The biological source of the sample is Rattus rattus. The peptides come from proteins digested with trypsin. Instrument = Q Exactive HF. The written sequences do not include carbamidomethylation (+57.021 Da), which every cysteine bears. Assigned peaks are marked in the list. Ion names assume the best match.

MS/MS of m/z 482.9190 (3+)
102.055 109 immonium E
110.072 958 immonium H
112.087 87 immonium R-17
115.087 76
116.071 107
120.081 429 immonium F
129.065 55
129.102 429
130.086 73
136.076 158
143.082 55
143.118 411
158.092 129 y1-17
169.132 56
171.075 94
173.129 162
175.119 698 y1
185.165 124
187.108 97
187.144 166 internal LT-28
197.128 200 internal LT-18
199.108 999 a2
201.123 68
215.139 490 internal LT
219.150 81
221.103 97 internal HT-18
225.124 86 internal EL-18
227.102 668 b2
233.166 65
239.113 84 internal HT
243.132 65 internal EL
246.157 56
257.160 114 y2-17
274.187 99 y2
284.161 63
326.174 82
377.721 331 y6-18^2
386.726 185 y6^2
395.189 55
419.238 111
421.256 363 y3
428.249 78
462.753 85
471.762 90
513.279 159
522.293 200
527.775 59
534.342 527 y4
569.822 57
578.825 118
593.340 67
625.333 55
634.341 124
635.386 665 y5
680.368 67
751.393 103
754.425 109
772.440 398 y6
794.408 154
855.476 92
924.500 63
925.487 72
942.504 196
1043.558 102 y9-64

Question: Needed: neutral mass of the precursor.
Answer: Applying (m/z − 1.00728) × 3 yields 1445.735 Da.

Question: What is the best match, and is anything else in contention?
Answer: PELTSM(+15.99)HTLFVR
Confidence: 99%

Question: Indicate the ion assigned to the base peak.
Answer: Ion a2 is the peak at m/z 199.108: the first 2 residues (PE), charge 1+, minus CO.

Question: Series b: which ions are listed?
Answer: b2.

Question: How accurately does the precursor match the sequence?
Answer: The expected m/z is 482.9185, making the error +1.0 ppm.